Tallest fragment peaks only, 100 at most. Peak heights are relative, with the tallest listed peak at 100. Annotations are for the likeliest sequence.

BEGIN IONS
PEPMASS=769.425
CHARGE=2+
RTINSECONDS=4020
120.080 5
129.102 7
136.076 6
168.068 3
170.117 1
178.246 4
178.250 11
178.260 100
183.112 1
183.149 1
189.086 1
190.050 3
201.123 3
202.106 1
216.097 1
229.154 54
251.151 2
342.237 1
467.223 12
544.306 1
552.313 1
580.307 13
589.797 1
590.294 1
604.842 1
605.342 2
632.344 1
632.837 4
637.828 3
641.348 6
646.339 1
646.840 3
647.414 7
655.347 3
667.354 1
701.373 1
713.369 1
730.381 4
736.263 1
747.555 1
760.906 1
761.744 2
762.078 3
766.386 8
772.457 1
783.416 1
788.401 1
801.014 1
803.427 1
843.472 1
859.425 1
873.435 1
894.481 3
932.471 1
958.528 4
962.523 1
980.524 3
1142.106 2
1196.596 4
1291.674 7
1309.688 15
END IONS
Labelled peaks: a2 = 189.086; y2 = 229.154; y3 = 342.237; b4 = 467.223; a5 = 552.313; b5 = 580.307; b10-H2O++ = 589.797; b10-NH3++ = 590.294; y10++ = 604.842; b11-H2O++ = 646.339; b11-NH3++ = 646.840; b11++ = 655.347; prec-NH3++ = 760.906; b6 = 766.386; y7 = 772.457; b7 = 894.481; y8 = 958.528; b10 = 1196.596; b11-H2O = 1291.674; b11 = 1309.688
Possible identities:
  DTLHIWKTNSLPL | 0.75
  DTIHIWKTNSLPL | 0.25
Neutral mass: 1536.835 Da

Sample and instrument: Biological source: Homo sapiens. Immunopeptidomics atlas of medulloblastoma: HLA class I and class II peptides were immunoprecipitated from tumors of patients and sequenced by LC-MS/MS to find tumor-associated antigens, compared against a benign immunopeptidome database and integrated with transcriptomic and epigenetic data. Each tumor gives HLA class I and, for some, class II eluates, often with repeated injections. Sample conditions: material: brain tumor tissue; clinical group: medulloblastoma; extract: HLA class II immunoprecipitation (Tü39 and L243). Digestion: none; peptides measured without protease treatment. The mass spectrometer used was Orbitrap Fusion Lumos, with HCD as the fragmentation method.